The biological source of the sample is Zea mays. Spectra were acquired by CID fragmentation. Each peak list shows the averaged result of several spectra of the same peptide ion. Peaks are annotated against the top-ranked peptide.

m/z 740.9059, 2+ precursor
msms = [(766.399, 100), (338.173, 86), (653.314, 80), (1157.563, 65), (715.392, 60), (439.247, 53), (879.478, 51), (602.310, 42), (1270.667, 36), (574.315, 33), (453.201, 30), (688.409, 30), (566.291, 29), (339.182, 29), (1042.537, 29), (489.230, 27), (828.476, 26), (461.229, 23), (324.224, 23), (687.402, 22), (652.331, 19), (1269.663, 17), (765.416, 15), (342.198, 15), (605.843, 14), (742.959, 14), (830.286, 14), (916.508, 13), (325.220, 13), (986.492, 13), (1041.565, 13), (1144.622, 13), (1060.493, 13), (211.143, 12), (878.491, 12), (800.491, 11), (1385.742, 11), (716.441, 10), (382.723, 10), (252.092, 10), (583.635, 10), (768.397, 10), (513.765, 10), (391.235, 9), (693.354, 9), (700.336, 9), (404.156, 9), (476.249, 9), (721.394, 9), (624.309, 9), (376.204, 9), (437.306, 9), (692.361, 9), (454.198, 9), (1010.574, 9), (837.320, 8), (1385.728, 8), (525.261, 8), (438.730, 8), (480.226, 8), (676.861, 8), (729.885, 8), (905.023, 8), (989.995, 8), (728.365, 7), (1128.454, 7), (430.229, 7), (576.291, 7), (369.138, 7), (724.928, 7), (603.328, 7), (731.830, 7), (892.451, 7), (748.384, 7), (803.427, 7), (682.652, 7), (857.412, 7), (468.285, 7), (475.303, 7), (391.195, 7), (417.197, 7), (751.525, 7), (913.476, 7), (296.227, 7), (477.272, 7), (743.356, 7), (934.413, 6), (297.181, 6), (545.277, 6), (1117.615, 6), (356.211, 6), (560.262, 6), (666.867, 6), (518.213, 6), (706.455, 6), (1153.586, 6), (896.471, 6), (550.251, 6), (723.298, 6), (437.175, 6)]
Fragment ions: 338.173 (y2) | 453.201 (y3) | 566.291 (y4) | 653.314 (y5) | 766.399 (y6) | 879.478 (y7) | 1042.537 (y8) | 1157.563 (y9) | 1270.667 (y10) | 692.361 (y11^2) | 211.143 (b2) | 324.224 (b3) | 439.247 (b4) | 602.310 (b5) | 715.392 (b6) | 828.476 (b7) | 748.384 (y6-H2O) | 1010.574 (b9-H2O) | 296.227 (a3) | 574.315 (a5) | 687.402 (a6) | 342.198 (int LLD) | 339.182 (y2 13C) | 454.198 (y3 13C)
Peptide matches:
* PLLDYLLSLN(+0.98)YR	99%
PTMs: deamidation on N10
Calculated monoisotopic mass: 1479.7973 Da
Explained intensity: 54%
Stretches of unproven order: Y11-R12